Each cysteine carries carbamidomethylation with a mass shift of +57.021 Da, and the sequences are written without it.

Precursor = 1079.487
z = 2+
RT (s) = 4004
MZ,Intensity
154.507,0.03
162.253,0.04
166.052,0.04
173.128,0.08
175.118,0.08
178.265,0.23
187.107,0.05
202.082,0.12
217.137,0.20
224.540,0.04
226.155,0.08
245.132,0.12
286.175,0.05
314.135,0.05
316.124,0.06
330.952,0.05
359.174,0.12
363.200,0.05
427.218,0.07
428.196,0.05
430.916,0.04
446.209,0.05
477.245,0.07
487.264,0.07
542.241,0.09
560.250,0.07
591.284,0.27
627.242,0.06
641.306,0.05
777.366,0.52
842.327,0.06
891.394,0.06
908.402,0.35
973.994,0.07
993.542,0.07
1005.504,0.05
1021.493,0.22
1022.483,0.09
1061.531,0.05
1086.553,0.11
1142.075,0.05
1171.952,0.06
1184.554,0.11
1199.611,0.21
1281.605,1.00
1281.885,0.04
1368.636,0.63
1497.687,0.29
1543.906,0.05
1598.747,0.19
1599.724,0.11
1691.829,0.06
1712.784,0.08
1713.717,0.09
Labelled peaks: 175.12 (y1), 202.08 (internal NS), 217.14 (a2), 245.13 (b2), 314.14 (internal ESP), 316.12 (internal NSN), 359.17 (b3), 363.20 (y3), 428.20 (b4-H2O), 446.21 (b4), 477.25 (y4), 542.24 (b5-H2O), 560.25 (b5), 591.28 (y5), 641.31 (y10++), 777.37 (y6), 891.39 (y7-NH3), 908.40 (y7), 1021.49 (y8), 1184.55 (y9), 1281.61 (y10), 1368.64 (y11), 1497.69 (y12), 1598.75 (y13), 1712.78 (y14)
Potential peptides:
* MLNSNTESPYLMWNNSTR (confidence 0.99)
Molecular formula: C91H140N26O31S2 | Calculated mass: 2156.9619 Da | Explained intensity: 70% | Bonds covered: 15 of 17 | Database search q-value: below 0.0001 | Source protein: DnaJ heat shock protein family (Hsp40) member C13 (Dnajc13, D4AFX7)

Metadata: Organism of origin: Mus musculus. Sample details: material: kidney; time: adult; extract: 80S ribosome (monosome) proteins. Protease: trypsin. Measured on Orbitrap Fusion Lumos (HCD).